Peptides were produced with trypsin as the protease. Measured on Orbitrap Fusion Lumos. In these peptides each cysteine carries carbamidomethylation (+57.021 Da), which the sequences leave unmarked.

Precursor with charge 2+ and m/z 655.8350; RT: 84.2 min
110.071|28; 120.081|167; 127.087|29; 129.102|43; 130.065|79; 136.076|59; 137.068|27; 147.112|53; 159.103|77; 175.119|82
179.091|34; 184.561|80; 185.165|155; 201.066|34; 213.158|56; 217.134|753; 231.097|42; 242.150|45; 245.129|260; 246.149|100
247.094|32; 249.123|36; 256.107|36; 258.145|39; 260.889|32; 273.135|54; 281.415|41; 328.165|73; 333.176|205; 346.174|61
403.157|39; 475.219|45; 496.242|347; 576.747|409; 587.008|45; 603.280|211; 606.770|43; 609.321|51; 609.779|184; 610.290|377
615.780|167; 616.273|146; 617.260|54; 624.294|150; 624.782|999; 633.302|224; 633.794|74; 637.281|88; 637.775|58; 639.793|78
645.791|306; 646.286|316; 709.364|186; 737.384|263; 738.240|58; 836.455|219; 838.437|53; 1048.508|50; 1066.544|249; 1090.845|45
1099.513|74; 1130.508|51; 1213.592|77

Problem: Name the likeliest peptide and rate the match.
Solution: PFTEVGALYGEK
How sure: secure
Other contenders: none

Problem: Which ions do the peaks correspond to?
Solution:
  120.08 immonium F
  129.10 y1-H2O
  136.08 immonium Y
  147.11 y1
  217.13 a2
  242.15 int. GAL
  245.13 b2
  258.15 y2-H2O
  328.17 b3-H2O
  333.18 y3
  346.17 b3
  475.22 b4
  496.24 y4
  609.32 y5
  737.38 y7
  836.46 y8
  1066.54 y10
  1213.59 y11

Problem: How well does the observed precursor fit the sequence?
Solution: We calculate m/z 655.8350, so the error is 0.0 ppm.

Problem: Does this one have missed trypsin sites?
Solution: No.

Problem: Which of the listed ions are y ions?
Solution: y1, y3, y4, y5, y7, y8, y10 and y11.